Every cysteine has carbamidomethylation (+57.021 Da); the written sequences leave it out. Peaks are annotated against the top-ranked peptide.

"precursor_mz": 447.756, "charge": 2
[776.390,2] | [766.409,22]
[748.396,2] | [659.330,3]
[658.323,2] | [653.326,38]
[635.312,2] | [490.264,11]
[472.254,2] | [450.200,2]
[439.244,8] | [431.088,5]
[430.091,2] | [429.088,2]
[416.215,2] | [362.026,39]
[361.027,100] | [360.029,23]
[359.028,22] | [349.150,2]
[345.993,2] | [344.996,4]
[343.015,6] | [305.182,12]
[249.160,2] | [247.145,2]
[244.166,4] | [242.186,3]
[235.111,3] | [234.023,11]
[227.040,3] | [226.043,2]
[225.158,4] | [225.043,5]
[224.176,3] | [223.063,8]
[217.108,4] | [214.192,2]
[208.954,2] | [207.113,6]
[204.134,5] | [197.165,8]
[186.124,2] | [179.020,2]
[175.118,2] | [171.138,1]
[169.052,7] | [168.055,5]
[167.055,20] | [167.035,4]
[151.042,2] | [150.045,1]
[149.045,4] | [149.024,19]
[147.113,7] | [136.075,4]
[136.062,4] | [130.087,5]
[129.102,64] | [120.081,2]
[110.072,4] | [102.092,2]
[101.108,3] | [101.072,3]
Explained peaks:
y1 147.11
y2 204.13
y3 305.18
y5 490.26
y6 653.33
y7 766.41
b2 242.19
b7 748.40
y1-H2O 129.10
y1-NH3 130.09
y2-H2O 186.12
y4-NH3 416.22
y5-H2O 472.25
y6-H2O 635.31
b2-H2O 224.18
b2-NH3 225.16
a1 101.11
a2 214.19
parent-NH3++ 439.24
internal-YGQ 349.15
internal-YGQT 450.20
imm Q 101.07
imm Y 136.08
Shortlist:
- KLYGQTGK	99%
Mods: none
Formula: C40H67N11O12
Calculated monoisotopic mass: 893.4971 Da
Share of listed intensity explained: 37%
Cleavages seen: 6 of 7
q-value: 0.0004
Protein match: Citrate synthase (gltA, A0AAW9CW84)
Protein's organism: Burkholderia thailandensis
Measured neutral mass: 893.497 Da

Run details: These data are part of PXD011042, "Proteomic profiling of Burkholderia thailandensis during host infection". The study's record names Homo sapiens and Burkholderia thailandensis. Sample details: extract: total lysate (input); fraction: gel band 10. Proteins were subjected to digestion with trypsin. The instrument used was Q Exactive.